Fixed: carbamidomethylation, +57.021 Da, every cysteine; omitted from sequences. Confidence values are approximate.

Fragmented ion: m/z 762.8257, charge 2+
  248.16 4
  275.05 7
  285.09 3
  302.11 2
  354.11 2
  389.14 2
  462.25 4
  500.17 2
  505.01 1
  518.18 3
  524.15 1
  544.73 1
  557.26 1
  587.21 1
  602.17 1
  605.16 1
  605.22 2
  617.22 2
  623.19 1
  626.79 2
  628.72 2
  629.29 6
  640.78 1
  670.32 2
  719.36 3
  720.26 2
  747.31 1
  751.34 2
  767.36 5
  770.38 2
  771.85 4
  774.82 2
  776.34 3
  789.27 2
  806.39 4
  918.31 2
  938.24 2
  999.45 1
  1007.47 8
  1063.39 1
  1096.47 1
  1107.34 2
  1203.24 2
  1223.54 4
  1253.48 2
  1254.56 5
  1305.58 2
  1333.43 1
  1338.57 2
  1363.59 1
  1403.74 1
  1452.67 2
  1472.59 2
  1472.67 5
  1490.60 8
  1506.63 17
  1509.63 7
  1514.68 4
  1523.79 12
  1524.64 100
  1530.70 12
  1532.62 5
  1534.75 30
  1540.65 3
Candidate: WDSESNSEQDVTK - high, 90%
Mods: none
Chemical formula: C62H93N17O28
Calculated mass: 1523.6376 Da
Error: -0.5 ppm
Intensity explained: 44%
Cleavages seen: 9 of 12
Order not fixed by the main ion series: E8-Q9, D10-V11, T12-K13
Identified fragments: 248.16 is y2; 302.11 is b2; 389.14 is b3; 462.25 is y4; 500.17 is b4-H2O; 518.18 is b4; 587.21 is b5-H2O; 605.22 is b5; 719.36 is y6; 789.27 is b7-NH3; 806.39 is y7; 918.31 is b8-NH3; 1007.47 is y9; 1063.39 is b9; 1223.54 is y11; 1338.57 is y12; 1524.64 is parent

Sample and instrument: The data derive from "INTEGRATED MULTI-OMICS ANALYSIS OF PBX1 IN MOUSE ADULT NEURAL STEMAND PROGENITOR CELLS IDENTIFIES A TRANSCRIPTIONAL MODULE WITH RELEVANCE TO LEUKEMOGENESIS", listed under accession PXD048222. Derived from Mus musculus. Peptides were generated by digestion with trypsin. Note that the instrument was timsTOF Pro 2. The software merged each recognised isotope cluster into one peak at charge 1.